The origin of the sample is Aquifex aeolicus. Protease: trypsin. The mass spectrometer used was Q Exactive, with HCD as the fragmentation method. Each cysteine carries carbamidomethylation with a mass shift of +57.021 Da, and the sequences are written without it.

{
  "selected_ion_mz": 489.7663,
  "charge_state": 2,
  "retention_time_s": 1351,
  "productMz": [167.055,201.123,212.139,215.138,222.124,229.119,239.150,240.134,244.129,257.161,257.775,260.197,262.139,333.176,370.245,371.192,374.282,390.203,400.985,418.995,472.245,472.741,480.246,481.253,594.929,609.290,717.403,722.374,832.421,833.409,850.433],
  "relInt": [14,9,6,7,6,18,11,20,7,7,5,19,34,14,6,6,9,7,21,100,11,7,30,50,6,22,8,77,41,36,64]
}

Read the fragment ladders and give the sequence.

The precursor is at m/z 489.7663, its charge is 2+, and its neutral mass is 977.518 Da.

y ions, from the C-terminus, starting at water plus a proton (19.018):
y2 262.139: +243.121 = a gap (could be D + K, or R + S, in either order)
y3 333.176: +71.037 = A
y4 480.246: +147.070 = F
y5 609.290: +129.044 = E
y6 722.374: +113.084 = L/I
y7 850.433: +128.059 = Q
Step from the last y ion to MH+: 128.09 = K

From a start of one proton (1.007), the b ions read from the N-terminal end:
b2 257.161: +256.154 = a gap (could be K + Q, in either order)
b3 370.245: +113.084 = L/I
b? 832.421: +462.176 = an unassigned stretch
Last b -> MH+ - H2O (whole peptide): 128.09 = K

b 832.421 plus y 262.139 differs from the neutral mass plus two protons by 115.03 = D

Match: KQLEFADK, calculated mass 977.518 Da. Telling L from I takes more than these masses.

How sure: 99%
Assigned peaks:
b2-H2O: 239.150
b2-NH3: 240.134
y2-H2O: 244.129
b2: 257.161
y2: 262.139
y3: 333.176
b3: 370.245
QLE internal: 371.192
LEF internal: 390.203
y4: 480.246
precursor-NH3++: 481.253
y5: 609.290
y6: 722.374
b7: 832.421
y7-NH3: 833.409
y7: 850.433